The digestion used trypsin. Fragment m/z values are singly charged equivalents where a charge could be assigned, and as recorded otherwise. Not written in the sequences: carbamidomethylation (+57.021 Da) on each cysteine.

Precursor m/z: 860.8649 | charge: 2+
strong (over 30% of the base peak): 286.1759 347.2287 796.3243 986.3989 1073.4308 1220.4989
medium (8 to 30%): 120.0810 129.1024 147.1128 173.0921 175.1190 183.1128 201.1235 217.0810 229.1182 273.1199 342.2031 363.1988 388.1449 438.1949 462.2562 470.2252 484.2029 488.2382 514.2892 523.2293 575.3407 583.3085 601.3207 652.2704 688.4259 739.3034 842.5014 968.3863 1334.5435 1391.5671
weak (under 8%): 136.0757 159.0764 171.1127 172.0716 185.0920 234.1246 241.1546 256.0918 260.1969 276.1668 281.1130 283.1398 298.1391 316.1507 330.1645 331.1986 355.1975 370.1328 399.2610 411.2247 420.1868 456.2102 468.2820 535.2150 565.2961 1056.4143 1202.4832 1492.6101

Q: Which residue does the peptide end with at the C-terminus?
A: It is arginine (R).

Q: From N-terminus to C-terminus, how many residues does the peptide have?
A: Residues: 15.

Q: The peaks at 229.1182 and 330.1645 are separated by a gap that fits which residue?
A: The gap equals 101.0463 and corresponds to threonine (T), which has a residue mass of 101.0477.

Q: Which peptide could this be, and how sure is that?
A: LDTGNFSW(+3.99)GSECSTR, 90%

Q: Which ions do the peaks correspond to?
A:
175.12: y1
276.17: y2
363.20: y3
523.23: y4
652.27: y5
739.30: y6
796.32: y7
986.40: y8
1073.43: y9
1220.50: y10
1334.54: y11
1391.57: y12
1492.61: y13
229.12: b2
330.16: b3
968.39: y8-H2O
1202.48: y10-H2O
484.20: b5-NH3
201.12: a2
159.08: internal TG
172.07: internal GN
217.08: internal DT
273.12: internal TGN
388.14: internal DTGN
420.19: internal TGNF
120.08: immonium F

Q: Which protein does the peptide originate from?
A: Small ribosomal subunit protein eS8 (RpS8, Q8WQI5, Spodoptera frugiperda), residues 60 to 74 (shared; other genes: 3).